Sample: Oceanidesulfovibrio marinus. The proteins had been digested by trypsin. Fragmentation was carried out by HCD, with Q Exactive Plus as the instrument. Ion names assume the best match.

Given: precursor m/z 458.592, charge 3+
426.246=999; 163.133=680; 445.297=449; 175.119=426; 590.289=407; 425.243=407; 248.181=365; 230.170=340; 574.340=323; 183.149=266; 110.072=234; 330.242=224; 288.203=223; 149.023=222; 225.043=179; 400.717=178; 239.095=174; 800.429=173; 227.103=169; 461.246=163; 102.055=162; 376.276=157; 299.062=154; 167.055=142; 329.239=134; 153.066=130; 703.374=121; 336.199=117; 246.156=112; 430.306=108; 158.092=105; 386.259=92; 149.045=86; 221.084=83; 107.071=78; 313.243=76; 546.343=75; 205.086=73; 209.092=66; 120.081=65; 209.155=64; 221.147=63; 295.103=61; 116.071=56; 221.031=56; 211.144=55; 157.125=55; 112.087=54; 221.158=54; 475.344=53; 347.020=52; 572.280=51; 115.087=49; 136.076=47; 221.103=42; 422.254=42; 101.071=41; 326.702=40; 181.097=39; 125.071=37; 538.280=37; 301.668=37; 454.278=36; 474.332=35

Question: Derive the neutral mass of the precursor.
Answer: It is 1372.754 Da, since (m/z − 1.00728) × 3 gives that value.

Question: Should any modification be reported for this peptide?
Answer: Yes. Present: a TMT 6/10/11-plex tag on K2.

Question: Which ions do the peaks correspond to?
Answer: 175.119 = y1, 246.156 = y2, 461.246 = y4, 590.289 = y5, 703.374 = y6, 800.429 = y7, 400.717 = y7^2+, 445.297 = b2, 574.340 = b3, 336.199 = b4^2+, 158.092 = y1-NH3, 572.280 = y5-H2O, 546.343 = a3, 102.055 = imm E, 112.087 = imm R-NH3, 230.170 = tag ion

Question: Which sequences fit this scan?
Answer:
1) SK[+229.1629]EPIENTAR	very high, 99%